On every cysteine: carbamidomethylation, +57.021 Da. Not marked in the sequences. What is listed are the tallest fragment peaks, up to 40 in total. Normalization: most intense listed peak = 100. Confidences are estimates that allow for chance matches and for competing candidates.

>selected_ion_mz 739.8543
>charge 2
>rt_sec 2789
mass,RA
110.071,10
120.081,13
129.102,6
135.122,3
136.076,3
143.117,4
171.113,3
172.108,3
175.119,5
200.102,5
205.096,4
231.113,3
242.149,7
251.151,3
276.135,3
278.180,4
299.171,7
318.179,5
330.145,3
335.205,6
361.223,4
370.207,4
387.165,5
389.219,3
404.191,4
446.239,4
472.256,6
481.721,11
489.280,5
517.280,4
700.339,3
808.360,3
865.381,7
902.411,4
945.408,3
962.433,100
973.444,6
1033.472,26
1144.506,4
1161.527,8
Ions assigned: 962.43 -> y9, 1033.47 -> y10, 120.08 -> immonium F, 481.72 -> y9++, 1161.53 -> y11, 299.17 -> GIQ internal, 242.15 -> IQ internal, 865.38 -> y8, 489.28 -> a5, 200.10 -> QA internal, 175.12 -> y1, 318.18 -> b3, 205.10 -> b2, 517.28 -> b5, 1144.51 -> y11-NH3, 446.24 -> b4, 143.12 -> GI-CO internal, 370.21 -> GIQA internal, 945.41 -> y9-NH3, 808.36 -> y7, 172.11 -> QA-CO internal, 171.11 -> GI internal
Candidate: FGIQAPGGTSQMER
P(correct): 99%
Modifications: none | Elemental formula: C62H99N19O21S | Error: -2.9 ppm | Backbone bonds with an ion: 7 of 13 | Protein match: Synaptopodin (SYNPO, Q8N3V7) | Protein positions: 487-500 | Observed mass: 1477.694 Da

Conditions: Taxonomy: Homo sapiens. Experimental condition: strain: HCA2-hTert; material: primary fibroblasts; genotype: ATG7 knockout; treatment: heavy SILAC labeling (13C6 Arg, 13C6 Lys); time: 2 days of labeling; medium: SILAC MEM with 15% dialyzed FBS; setting: confluent quiescent culture. The technique used to fragment the peptides was HCD.